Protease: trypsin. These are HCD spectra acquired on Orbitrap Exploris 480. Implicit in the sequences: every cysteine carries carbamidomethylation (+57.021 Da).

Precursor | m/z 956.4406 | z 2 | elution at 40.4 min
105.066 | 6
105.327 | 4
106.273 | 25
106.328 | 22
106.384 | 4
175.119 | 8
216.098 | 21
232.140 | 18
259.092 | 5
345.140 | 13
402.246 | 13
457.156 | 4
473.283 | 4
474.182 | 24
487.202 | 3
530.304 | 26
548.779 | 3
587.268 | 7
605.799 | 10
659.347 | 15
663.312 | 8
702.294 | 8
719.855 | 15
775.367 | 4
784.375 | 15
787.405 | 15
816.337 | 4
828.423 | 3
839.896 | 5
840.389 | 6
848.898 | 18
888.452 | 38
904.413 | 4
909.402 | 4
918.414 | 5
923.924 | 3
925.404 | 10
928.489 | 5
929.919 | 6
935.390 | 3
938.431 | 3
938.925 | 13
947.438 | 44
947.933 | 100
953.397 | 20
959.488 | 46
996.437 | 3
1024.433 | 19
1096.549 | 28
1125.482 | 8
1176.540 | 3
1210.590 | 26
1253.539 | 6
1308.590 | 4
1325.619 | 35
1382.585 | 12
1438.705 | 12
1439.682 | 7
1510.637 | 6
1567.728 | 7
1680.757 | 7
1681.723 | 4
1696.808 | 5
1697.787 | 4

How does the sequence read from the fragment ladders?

Precursor m/z 956.4406 at 2+ works out to 1910.867 Da neutral mass.

y series read C-terminus first; origin at water plus a proton (19.018):
y1 175.119: +156.101 = R
y2 232.140: +57.021 = G
y4 402.246: +170.106 = perhaps A + V, or G + L/I (order unknown)
y5 473.283: +71.037 = A
y6 530.304: +57.021 = G
y7 659.347: +129.043 = E
y8 787.405: +128.058 = Q
y9 888.452: +101.047 = T
y10 959.488: +71.036 = A
y11 1096.549: +137.061 = H
y12 1210.590: +114.041 = N
y13 1325.619: +115.029 = D
y14 1438.705: +113.086 = L/I
What remains between the final y ion and the whole peptide (MH+)? 473.17 = a gap of unknown composition

b series, N-terminal residue first, counted from a proton (1.007):
b2 216.098: +215.091 = perhaps N + T, or Q + S (order unknown)
b3 345.140: +129.042 = E
b4 474.182: +129.042 = E
b5 587.268: +113.086 = L/I
b6 702.294: +115.026 = D
b7 816.337: +114.043 = N
b8 953.397: +137.060 = H
b9 1024.433: +71.036 = A
b10 1125.482: +101.049 = T
b11 1253.539: +128.057 = Q
b12 1382.585: +129.046 = E
b(n) 1510.637: +128.052 = perhaps Q, or A + G (order unknown)
b(n) 1680.757: +170.120 = perhaps A + V, or G + L/I (order unknown)
What remains between the final b ion and the whole peptide (MH+, less water)? 213.11 = perhaps G + R, or N + V (order unknown)

Together the steps give (215.091 Da)EELDNHATQEGA(170.120 Da)GR, with each open stretch written as its mass. L is written for L/I.

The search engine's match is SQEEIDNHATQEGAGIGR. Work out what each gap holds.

Gap 215.091 -> SQ (215.091)
Gap 170.120 -> GI (170.106)
The whole peptide comes to 1910.872 Da, against 1910.867 measured.

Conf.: 0.99
Ions assigned:
175.119  y1
232.140  y2
402.246  y4
473.283  y5
530.304  y6
659.347  y7
787.405  y8
888.452  y9
959.488  y10
1096.549  y11
548.779  y11(2+)
1210.590  y12
605.799  y12(2+)
1325.619  y13
663.312  y13(2+)
1438.705  y14
719.855  y14(2+)
784.375  y15(2+)
848.898  y16(2+)
216.098  b2
345.140  b3
474.182  b4
587.268  b5
702.294  b6
816.337  b7
953.397  b8
1024.433  b9
1125.482  b10
1253.539  b11
1382.585  b12
1510.637  b14
1680.757  b16
1308.590  y13-NH3
775.367  y15-H2O(2+)
839.896  y16-H2O(2+)
840.389  y16-NH3(2+)
904.413  y17-NH3(2+)
457.156  b4-NH3
935.390  b8-H2O
925.404  a8
996.437  a9
947.438  precursor-H2O(2+)
947.933  precursor-NH3(2+)
259.092  internal EE
487.202  internal EEID